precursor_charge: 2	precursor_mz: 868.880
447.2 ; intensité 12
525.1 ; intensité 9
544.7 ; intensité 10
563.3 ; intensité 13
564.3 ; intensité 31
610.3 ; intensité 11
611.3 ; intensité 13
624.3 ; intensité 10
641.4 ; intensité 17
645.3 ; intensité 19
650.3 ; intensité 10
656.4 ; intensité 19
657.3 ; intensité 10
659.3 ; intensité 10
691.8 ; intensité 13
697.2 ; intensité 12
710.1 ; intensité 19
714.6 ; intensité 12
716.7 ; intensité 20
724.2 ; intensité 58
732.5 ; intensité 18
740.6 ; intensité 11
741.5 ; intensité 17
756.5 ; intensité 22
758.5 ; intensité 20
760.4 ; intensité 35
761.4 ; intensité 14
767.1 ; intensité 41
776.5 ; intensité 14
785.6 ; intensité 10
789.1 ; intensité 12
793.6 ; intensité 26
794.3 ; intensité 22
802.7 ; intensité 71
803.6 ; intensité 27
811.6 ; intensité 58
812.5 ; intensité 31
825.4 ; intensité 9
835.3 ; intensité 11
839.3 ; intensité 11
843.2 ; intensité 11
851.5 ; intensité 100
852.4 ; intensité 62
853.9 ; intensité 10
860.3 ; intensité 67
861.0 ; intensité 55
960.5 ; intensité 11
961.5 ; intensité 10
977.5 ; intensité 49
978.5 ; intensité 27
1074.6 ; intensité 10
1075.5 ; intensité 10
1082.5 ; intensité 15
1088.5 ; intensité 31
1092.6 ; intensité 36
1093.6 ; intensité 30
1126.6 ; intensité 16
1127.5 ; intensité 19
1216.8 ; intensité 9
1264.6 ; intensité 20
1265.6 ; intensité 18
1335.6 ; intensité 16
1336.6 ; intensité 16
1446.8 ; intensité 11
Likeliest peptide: LC[+57.0215]QAGDDSNSNKKNAD
Confidence: high, 99%
Modified residues: carbamidomethylation on C2
Formula: C66H109N23O30S
Calculated mass: 1735.7431 Da
Backbone bonds with an ion: 8 of 15
Protein match: Polymeric immunoglobulin receptor (PIGR, P01833)
Protein positions: 219-234
Specificity: one end was not made by the enzyme
Ions assigned:
- 802.7: b15^2
- 860.3: precursor-H2O^2
- 977.5: y9
- 767.1: b14^2
- 1092.6: y10
- 760.4: b7
- 1093.6: y10 isotope
- 978.5: y9 isotope
- 1264.6: y12
- 645.3: b6
- 732.5: y14^2 or a7
- 1265.6: y12 isotope
- 1336.6: y13 isotope
- 1335.6: y13
- 761.4: b7 isotope
- 776.5: y7
- 447.2: y4
- 960.5: y9-NH3
- 1075.5: y10-NH3
- 1074.6: y10-H2O

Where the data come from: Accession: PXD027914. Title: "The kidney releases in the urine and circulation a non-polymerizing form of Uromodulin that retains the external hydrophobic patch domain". The sample derives from Homo sapiens. Conditions of this sample: method: Orbitrap Fusion Lumos, chymotrypsin digest, CID. The peptides come from proteins digested with chymotrypsin. Fragmented using CID. Expect fragment mass errors of up to 0.5 m/z.